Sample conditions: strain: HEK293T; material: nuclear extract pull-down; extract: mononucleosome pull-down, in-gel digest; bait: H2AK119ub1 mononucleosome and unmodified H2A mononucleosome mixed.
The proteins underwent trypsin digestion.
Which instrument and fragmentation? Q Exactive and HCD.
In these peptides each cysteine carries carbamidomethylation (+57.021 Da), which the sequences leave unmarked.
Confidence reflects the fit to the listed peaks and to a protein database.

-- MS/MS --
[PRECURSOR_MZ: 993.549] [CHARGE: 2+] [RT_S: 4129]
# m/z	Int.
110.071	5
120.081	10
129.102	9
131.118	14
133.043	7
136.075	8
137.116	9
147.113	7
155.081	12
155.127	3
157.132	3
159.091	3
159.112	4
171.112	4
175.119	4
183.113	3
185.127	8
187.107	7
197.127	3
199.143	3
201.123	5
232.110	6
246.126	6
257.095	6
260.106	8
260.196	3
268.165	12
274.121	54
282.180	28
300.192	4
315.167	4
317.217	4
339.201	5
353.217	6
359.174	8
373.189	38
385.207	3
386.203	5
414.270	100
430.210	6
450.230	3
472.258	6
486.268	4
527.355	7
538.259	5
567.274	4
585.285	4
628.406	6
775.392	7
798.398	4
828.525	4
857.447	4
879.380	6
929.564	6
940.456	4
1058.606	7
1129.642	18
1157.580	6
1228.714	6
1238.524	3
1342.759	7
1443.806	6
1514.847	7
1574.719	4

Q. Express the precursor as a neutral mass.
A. 1985.083 Da, obtained as 2 × (m/z − 1.00728).

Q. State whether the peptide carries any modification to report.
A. No, none.

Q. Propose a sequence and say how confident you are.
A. LCVVATNVAETSLTIPGIK
Estimated confidence: 99%

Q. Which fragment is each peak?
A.
129.102 → y1-H2O
133.043 → Imm-C(cam)
147.113 → y1
155.081 → internal-PG
171.112 → internal-VA
183.113 → internal-SL-H2O
199.143 → internal-VV
201.123 → internal-SL
232.110 → internal-CV-CO
246.126 → a2
260.106 → internal-CV
260.196 → y2
268.165 → internal-IPG
274.121 → b2
300.192 → y3-NH3
315.167 → internal-TNV
317.217 → y3
359.174 → internal-CVV
373.189 → b3
386.203 → internal-VATN
414.270 → y4
430.210 → internal-CVVA
472.258 → b4
527.355 → y5
628.406 → y6
828.525 → y8
857.447 → b8
929.564 → y9
1058.606 → y10
1129.642 → y11
1228.714 → y12
1342.759 → y13
1443.806 → y14
1514.847 → y15

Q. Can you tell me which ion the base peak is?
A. m/z 414.270 is assigned as y4, that is, the last 4 residues (PGIK), charge 1+.

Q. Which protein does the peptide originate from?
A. Probable ATP-dependent RNA helicase DHX37 (DHX37, Q8IY37), residues 615 to 633.

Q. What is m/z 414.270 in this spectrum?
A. The peak at m/z 414.270 comes from y4, that is, the last 4 residues (PGIK), charge 1+.

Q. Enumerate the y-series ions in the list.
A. y1, y2, y3, y4, y5, y6, y8, y9, y10, y11, y12, y13, y14 and y15.